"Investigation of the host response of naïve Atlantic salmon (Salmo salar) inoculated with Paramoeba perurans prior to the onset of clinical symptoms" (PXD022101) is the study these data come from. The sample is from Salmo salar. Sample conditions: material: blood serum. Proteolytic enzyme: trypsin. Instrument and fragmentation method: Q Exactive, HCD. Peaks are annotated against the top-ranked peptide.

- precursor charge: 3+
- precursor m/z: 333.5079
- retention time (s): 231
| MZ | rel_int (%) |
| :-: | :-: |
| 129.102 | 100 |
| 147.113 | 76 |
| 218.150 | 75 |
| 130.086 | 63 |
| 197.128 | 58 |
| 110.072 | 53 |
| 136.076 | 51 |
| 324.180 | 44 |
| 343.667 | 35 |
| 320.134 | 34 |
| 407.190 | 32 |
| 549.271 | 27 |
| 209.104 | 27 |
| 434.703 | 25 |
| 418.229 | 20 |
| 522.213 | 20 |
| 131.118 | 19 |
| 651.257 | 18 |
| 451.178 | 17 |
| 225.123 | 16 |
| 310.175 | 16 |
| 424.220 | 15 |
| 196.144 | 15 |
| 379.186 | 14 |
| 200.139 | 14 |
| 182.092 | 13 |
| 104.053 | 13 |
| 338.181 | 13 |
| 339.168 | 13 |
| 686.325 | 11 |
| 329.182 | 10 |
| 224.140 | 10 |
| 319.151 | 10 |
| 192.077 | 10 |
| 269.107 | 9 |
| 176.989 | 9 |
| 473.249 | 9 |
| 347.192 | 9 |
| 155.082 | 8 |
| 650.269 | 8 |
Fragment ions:
147.11 y1+
218.15 y2+
347.19 y3+
418.23 y4+
549.27 y5+
686.33 y6+
343.67 y6++
379.19 y7++
129.10 y1-H2O+
130.09 y1-NH3+
200.14 y2-H2O+
329.18 y3-H2O+
434.70 y8-NH3++
224.14 b2-H2O+
225.12 b2-NH3+
209.10 int. AH
269.11 int. HM
104.05 immonium M
110.07 immonium H
Hits:
- LQAHMAEAK (99%)
Modified residues: none
Theoretical neutral mass: 997.5015 Da
Error: +0.4 ppm
Share of listed intensity explained: 58%
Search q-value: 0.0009
Protein: Apolipoprotein Ea (apoea, A0A1S3M355)
Residues: 109-117
Taxon: Salmo salar
Measured neutral mass: 997.502 Da
Order not fixed by the main ion series: L1-Q2